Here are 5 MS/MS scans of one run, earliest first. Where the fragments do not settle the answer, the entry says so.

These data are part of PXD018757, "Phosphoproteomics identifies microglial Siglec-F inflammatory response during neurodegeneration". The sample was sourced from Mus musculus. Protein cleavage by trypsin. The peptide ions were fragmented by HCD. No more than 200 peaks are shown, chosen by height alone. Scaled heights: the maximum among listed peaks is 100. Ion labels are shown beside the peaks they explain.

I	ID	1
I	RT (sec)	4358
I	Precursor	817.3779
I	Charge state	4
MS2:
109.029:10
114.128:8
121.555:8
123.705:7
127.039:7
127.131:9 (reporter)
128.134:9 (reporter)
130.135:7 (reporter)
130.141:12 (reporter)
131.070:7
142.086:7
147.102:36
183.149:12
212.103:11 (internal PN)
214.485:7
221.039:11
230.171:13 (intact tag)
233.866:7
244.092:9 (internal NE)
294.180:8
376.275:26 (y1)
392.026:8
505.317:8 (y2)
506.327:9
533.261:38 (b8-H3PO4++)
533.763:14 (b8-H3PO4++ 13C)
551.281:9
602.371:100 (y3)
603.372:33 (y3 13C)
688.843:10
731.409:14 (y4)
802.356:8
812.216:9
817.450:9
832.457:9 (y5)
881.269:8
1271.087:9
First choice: [TMT6plex]-ITNHEDGS[Phospho]PVNEPNETT[Phospho]PLTEPEK[TMT6plex]
Conf.: tentative
Close rivals: [TMT6plex]-ITNHEDGS[Phospho]PVNEPNET[Phospho]TPLTEPEK[TMT6plex], speculative; [TMT6plex]-IT[Phospho]NHEDGSPVNEPNETT[Phospho]PLTEPEK[TMT6plex], speculative
The peaks do not settle the modification site.

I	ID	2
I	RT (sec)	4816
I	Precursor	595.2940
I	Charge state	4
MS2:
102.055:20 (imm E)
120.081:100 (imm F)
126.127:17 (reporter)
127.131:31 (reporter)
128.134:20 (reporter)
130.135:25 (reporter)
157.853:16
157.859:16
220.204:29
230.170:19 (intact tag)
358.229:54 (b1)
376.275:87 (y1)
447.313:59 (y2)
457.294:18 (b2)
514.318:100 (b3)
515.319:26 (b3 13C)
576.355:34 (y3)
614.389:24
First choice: [TMT6plex]-QVGVFS[Phospho]PARS[Phospho]PGTEEAK[TMT6plex]
Conf.: fair
Close rivals: [TMT6plex]-QVGVFS[Phospho]PARSPGT[Phospho]EEAK[TMT6plex], speculative; [TMT6plex]-QVGVFSPARS[Phospho]PGT[Phospho]EEAK[TMT6plex], speculative
The peaks do not settle the modification site.

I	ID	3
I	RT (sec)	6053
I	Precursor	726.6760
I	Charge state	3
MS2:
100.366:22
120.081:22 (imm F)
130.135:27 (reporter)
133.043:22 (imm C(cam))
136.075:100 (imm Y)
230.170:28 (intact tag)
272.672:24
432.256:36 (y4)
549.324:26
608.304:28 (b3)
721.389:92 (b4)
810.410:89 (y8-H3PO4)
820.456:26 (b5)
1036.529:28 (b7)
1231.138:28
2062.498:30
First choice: [TMT6plex]-AC[Carbamidomethyl]FLVTDYAPS[Phospho]PDGSIR
Conf.: good
Close rivals: none found
Bond coverage: 5 of 16

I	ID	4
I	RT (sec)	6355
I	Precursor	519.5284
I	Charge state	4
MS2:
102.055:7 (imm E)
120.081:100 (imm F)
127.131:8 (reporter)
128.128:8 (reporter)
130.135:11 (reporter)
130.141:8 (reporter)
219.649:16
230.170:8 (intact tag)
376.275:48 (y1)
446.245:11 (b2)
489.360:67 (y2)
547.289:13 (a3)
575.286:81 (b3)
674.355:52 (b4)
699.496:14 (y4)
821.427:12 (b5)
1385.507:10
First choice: [TMT6plex]-DTEVFIC[Carbamidomethyl]TT[Phospho]PLLK[TMT6plex]
Conf.: fair
Close rivals: [TMT6plex]-DTEVFIC[Carbamidomethyl]T[Phospho]TPLLK[TMT6plex], speculative
The peaks do not settle the modification site.

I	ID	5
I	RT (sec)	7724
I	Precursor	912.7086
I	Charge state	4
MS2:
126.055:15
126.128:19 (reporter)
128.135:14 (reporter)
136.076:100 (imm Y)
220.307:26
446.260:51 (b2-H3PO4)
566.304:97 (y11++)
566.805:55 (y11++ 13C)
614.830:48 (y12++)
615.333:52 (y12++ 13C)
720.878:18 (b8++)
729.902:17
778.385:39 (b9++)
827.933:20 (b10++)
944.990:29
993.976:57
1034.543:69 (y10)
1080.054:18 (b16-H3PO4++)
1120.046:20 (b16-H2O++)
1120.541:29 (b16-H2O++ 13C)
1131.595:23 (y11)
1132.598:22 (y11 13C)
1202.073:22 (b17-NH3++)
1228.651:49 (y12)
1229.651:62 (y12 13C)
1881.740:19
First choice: [TMT6plex]-FS[Phospho]PIEEAK[TMT6plex]DVESDLASYPPPTVSSSLTSR
Conf.: good
Close rivals: none found
Bond coverage: 6 of 28; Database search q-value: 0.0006